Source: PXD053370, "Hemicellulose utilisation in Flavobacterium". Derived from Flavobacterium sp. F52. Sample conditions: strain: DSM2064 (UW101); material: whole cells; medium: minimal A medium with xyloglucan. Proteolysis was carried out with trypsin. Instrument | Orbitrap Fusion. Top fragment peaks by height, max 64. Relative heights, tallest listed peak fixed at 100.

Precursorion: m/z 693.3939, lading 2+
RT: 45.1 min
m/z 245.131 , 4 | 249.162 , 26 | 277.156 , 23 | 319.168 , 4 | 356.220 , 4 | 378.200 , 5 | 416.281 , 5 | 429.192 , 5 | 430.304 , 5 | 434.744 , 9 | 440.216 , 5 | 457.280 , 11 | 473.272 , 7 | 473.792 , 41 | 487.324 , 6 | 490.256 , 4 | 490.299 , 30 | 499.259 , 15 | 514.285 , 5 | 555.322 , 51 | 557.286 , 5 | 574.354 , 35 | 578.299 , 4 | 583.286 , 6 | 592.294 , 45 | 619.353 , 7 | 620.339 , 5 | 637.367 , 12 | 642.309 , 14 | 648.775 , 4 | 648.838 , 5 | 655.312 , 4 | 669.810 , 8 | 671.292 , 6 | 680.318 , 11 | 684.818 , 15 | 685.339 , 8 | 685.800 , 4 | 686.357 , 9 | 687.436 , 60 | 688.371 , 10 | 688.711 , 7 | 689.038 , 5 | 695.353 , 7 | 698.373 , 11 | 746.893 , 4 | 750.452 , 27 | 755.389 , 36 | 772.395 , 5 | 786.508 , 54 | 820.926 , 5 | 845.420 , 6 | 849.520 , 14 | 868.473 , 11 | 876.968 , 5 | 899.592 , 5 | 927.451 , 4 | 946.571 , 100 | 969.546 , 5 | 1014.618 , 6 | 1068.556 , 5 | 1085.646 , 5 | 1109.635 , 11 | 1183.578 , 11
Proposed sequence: YIYPVLFPFVK (99%)
Modified residues: none
Monoisotopic mass: 1384.7795 Da
Share of listed intensity explained: 41%
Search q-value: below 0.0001
Residues the ladder does not order: Y1-I2, P8-K11
Marked peaks: 249.162 -> a2+; 277.156 -> b2+; 440.216 -> b3+; 457.280 -> PVLF internal; 473.272 -> y4-NH3+; 473.792 -> y8++; 490.299 -> y4+; 555.322 -> y9++; 620.339 -> y5-NH3+; 637.367 -> y5+; 750.452 -> y6+; 849.520 -> y7+; 946.571 -> y8+; 1109.635 -> y9+